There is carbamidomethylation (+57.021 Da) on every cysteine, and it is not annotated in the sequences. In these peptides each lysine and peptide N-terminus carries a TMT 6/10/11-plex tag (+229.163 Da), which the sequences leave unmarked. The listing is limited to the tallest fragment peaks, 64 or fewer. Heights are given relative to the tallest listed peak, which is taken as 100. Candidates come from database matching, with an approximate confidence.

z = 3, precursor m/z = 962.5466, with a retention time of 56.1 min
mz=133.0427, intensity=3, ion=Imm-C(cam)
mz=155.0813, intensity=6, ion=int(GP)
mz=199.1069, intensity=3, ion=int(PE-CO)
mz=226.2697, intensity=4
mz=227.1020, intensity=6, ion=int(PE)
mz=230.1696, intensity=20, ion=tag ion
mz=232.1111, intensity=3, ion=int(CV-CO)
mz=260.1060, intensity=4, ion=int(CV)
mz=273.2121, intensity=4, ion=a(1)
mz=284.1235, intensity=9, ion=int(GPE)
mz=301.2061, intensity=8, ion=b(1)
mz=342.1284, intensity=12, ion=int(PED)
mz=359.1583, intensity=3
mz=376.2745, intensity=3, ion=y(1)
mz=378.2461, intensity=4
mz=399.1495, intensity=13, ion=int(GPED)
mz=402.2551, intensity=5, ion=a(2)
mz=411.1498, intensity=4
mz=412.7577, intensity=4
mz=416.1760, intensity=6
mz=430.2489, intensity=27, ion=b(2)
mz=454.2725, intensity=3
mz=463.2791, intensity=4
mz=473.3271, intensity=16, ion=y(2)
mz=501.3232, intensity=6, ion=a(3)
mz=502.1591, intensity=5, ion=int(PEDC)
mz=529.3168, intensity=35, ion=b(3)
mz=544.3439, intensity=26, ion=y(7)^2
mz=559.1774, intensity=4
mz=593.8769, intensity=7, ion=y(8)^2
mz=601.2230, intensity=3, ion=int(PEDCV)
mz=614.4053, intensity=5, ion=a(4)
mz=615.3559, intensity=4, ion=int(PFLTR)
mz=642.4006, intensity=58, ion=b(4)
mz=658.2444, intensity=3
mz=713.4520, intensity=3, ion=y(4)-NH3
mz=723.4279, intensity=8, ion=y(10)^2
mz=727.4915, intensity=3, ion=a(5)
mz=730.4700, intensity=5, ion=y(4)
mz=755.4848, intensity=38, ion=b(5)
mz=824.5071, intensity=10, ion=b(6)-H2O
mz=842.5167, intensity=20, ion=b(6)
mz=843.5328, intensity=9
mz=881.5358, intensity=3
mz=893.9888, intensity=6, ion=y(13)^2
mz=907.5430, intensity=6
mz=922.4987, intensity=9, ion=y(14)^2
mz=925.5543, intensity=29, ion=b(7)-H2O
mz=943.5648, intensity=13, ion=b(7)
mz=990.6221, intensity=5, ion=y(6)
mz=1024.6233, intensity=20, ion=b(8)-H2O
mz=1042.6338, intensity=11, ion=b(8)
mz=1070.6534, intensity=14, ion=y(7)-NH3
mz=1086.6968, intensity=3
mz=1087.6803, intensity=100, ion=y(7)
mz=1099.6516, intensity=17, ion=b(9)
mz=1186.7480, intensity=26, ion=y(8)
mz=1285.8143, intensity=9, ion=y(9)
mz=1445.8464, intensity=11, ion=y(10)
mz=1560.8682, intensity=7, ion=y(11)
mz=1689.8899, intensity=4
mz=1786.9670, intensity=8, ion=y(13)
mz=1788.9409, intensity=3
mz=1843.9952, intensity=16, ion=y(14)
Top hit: AEVLISTVGPEDCVVPFLTRPK
Conf.: very strong, 99%
Modifications: only the fixed ones; Chemical formula: C125[13C]8H219N29[15N]2O37S; Calculated mass: 2884.6138 Da; Precursor error: +1.4 ppm; Share of listed intensity explained: 91%; Taxon: Homo sapiens; Measured neutral mass: 2884.618 Da; Stretches of unproven order: P10-E11, F17-L18, T19-R20

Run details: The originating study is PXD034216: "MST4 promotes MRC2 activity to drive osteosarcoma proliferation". The sample is from Homo sapiens. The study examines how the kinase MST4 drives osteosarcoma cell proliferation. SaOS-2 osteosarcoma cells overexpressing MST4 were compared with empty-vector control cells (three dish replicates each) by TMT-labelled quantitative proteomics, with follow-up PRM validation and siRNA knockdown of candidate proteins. The sample: strain: SaOS-2; material: osteosarcoma cells; tmt mix: MST4 overexpression and empty vector control, three replicates each. Cleavage enzyme: trypsin. Instrument: Orbitrap Fusion; fragmentation: HCD.